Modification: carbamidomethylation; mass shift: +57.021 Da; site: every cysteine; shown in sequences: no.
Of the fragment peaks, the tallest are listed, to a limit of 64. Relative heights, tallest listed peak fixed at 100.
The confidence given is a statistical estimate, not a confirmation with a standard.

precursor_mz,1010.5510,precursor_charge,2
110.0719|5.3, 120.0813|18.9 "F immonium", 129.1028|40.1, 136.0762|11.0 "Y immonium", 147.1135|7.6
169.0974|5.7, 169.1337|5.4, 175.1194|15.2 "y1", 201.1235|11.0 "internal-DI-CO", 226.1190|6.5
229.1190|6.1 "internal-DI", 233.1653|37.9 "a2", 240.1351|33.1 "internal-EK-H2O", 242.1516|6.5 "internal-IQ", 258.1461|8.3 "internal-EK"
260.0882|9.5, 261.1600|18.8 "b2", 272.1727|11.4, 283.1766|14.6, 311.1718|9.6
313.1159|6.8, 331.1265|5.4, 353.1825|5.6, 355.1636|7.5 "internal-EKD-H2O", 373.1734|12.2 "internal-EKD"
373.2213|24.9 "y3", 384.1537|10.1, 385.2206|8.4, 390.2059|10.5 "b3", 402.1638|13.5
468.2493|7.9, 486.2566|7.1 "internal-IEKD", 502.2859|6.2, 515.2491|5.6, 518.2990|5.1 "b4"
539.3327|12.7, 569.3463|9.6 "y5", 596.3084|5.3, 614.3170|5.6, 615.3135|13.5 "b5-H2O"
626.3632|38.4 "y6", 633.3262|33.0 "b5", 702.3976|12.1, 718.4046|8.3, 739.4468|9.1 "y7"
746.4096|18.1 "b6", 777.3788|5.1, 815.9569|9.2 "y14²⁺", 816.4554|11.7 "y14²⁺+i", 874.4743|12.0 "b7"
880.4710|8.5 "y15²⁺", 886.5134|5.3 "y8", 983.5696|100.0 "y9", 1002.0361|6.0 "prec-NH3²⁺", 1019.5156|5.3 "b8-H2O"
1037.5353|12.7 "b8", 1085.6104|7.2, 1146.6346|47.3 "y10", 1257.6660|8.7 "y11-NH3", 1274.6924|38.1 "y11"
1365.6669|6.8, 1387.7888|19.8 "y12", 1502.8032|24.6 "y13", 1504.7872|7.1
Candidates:
  FIEKDIQYPFLGPVPTR | 99%
Calculated monoisotopic mass: 2019.0829 Da; Error: +2.2 ppm; Intensity explained: 72%; Cleavages seen: 13 of 16; From protein: N-alpha-acetyltransferase 25, NatB auxiliary subunit (NAA25, Q14CX7); Location: 744-760

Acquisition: The sample comes from Homo sapiens. Conditions of this sample: material: cell line; strain: PEO1. Digestion was done with trypsin. Fragmented by HCD.